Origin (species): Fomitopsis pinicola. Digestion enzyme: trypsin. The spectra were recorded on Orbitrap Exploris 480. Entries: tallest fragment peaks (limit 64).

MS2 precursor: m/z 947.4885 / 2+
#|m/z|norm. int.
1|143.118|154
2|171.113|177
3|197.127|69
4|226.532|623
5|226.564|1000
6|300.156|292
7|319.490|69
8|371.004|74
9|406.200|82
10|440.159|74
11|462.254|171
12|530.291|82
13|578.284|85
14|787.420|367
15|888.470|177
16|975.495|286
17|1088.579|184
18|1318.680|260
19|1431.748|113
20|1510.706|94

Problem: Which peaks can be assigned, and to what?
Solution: 143.118 a2, 171.113 b2, 300.156 b3, 406.200 int(EYL), 462.254 y4, 787.420 y7, 888.470 y8, 975.495 y9, 1088.579 y10, 1318.680 y12, 1431.748 y13

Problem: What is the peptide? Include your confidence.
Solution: AVEYLTEISTPIDLSDK - almost certain

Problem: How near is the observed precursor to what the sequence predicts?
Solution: The deviation from the calculated m/z of 947.4882 is +0.3 ppm.